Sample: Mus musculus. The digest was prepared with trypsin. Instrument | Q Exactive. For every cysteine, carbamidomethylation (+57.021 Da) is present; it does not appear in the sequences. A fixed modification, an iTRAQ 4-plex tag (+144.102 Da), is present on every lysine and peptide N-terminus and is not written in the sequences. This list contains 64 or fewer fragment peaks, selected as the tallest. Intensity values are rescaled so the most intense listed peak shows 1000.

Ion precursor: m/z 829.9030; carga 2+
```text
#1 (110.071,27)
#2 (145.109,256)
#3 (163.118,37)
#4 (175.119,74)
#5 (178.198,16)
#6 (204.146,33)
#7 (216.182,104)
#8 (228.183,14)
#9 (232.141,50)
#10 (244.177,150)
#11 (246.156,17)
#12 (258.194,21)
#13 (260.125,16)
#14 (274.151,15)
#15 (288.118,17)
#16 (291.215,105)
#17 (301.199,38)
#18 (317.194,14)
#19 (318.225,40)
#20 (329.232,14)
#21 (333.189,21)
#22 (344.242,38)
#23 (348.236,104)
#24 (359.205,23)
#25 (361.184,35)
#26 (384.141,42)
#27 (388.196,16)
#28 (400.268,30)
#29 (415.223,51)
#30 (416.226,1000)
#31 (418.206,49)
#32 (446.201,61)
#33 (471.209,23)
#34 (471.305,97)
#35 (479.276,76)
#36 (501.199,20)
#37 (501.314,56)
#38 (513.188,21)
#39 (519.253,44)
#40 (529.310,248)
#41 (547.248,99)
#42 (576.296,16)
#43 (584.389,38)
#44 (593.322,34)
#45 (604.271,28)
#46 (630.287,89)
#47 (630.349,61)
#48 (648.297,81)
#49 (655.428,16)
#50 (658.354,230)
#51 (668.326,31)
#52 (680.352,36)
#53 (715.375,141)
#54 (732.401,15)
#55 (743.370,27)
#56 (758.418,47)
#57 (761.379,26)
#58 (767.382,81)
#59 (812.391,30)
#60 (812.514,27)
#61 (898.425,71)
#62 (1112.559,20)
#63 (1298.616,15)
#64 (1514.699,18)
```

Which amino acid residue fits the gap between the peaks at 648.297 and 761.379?
The gap comes to 113.082. The residue that fits is leucine or isoleucine (L/I), residue mass 113.084.

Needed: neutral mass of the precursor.
1657.791 Da; that is (m/z − 1.00728) times 2.

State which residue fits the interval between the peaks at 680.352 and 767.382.
Observed 87.030, residue mass 87.032, matched to serine (S).

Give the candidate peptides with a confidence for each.
SEGETIMSSNMGK
Assignment confidence: 0.99

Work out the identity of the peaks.
y1	291.215
y2	348.236
y3	479.276
y4	593.322
y5	680.352
y6	767.382
y7	898.425
y9	1112.559
y11	1298.616
b1	232.141
b2	361.184
b3	418.206
b4	547.248
b5	648.297
b6	761.379
y4-17	576.296
b5-18	630.287
b6-18	743.370
a1	204.146
a2	333.189
a4	519.253
internal-GET	288.118
whole tag	145.109

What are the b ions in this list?
b1, b2, b3, b4, b5 and b6.

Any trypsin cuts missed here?
No missed sites.

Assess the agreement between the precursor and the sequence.
The expected m/z is 829.9020, making the error +1.2 ppm.